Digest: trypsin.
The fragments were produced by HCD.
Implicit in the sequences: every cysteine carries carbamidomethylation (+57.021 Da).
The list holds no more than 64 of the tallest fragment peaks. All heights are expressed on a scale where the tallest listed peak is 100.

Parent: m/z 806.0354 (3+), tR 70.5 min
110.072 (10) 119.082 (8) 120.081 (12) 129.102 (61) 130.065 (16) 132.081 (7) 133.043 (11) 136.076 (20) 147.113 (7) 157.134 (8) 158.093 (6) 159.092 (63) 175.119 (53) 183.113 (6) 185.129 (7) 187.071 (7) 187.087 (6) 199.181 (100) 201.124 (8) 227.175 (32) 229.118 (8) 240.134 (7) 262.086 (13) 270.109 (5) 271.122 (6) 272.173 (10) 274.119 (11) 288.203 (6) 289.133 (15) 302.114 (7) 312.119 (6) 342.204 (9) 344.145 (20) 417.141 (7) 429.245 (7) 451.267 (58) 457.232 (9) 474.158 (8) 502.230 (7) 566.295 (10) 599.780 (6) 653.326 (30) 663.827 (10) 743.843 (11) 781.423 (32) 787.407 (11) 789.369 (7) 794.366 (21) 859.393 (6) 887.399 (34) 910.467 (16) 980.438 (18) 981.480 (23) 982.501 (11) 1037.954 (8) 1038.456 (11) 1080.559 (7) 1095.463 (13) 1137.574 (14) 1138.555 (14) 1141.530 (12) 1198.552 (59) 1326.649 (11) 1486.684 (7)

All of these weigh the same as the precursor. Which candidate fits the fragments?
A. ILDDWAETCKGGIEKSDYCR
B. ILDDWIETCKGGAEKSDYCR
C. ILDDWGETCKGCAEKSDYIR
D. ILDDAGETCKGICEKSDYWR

Choice C (ILDDWGETCKGCAEKSDYIR). Ion matches (b and y): 8 for A, 8 for B, 22 for C and 7 for D.

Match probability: 0.99
Annotated peaks:
  175.119 y1
  288.203 y2
  451.267 y3
  566.295 y4
  653.326 y5
  781.423 y6
  910.467 y7
  1141.530 y9
  1198.552 y10
  599.780 y10 2+
  1326.649 y11
  663.827 y11 2+
  1486.684 y12
  743.843 y12 2+
  794.366 y13 2+
  887.399 y15 2+
  980.438 y16 2+
  1037.954 y17 2+
  1095.463 y18 2+
  227.175 b2
  342.204 b3
  457.232 b4
  158.093 y1-NH3
  199.181 a2
  187.071 int(GE)
  201.124 int(LD-CO)
  229.118 int(LD)
  262.086 int(TC)
  274.119 int(DW-CO)
  289.133 int(CK)
  302.114 int(DW)
  344.145 int(LDD)
  417.141 int(DDW)
  133.043 immonium C(cam)
  136.076 immonium Y
  159.092 immonium W
  1038.456 y17 2+ M+1